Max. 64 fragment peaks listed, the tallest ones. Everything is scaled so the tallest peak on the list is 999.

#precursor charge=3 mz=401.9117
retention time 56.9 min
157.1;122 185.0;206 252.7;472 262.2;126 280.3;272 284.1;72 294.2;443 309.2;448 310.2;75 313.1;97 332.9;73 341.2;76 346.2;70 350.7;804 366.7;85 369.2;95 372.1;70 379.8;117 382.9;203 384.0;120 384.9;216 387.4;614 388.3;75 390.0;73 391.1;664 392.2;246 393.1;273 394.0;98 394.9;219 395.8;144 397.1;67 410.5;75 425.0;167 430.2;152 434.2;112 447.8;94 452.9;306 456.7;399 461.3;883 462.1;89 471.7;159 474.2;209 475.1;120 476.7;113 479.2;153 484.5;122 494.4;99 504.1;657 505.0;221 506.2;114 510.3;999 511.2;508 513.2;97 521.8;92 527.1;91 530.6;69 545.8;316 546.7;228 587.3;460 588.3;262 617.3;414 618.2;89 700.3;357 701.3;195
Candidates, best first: {"[+57.0215]-FRLILIESR": "60%", "other": "40%"}
Observed mass: 1202.713 Da
Peak labels:
262.2 y2
391.1 y3
504.1 y4
252.7 y4^2
617.3 y5
309.2 y5^2
474.2 b3
587.3 b4
294.2 b4^2
700.3 b5
350.7 b5^2
471.7 b7^2
157.1 y1-H2O
392.2 y3+i
505.0 y4+i
618.2 y5+i
701.3 b5+i

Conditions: Recorded for this sample: material: liver. The proteins had been digested by trypsin. Fragmented by CID. Fragment m/z values are accurate only to about 0.5.